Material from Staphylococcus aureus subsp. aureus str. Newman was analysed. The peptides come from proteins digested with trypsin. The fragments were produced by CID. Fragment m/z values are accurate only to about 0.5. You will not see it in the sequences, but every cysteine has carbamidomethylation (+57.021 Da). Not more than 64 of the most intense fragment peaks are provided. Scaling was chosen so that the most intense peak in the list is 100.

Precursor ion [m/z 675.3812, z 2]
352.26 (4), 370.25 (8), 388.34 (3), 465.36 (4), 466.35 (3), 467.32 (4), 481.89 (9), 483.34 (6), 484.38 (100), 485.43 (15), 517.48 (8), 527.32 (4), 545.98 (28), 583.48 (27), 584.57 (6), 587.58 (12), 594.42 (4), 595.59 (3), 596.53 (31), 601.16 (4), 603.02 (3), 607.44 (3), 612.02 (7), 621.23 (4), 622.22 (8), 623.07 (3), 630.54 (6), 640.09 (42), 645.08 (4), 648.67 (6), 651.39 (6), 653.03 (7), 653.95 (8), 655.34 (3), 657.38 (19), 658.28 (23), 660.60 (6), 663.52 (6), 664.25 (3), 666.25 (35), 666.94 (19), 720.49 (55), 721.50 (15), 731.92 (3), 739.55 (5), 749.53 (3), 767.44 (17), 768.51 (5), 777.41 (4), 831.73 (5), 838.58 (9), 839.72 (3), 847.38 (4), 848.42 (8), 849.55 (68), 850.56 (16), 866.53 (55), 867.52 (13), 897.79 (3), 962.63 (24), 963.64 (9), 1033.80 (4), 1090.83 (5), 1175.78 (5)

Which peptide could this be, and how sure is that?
{"ASTGAIEHVPVIR": "99%"}

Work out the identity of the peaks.
- b5, 388.34
- y4-NH3, 467.32
- y8 2+, 481.89
- b6-H2O, 483.34
- y4, 484.38
- y4 iso1, 485.43
- y9 2+, 517.48
- y10 2+, 545.98
- y5, 583.48
- y5 iso1, 584.57
- y11-H2O 2+, 587.58
- y11 2+, 596.53
- y12 2+, 640.09
- precursor-H2O 2+, 666.25
- y6, 720.49
- y6 iso1, 721.50
- b8, 767.44
- b8 iso1, 768.51
- b9-H2O, 848.42
- y7, 849.55
- y7 iso1, 850.56
- b9, 866.53
- b9 iso1, 867.52
- y8, 962.63
- y9, 1033.80
- y10, 1090.83
- b12, 1175.78

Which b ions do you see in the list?
b5, b8, b9 and b12.

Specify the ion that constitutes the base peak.
m/z 484.38 corresponds to y4, i.e. the last 4 residues (PVIR), charge 1+.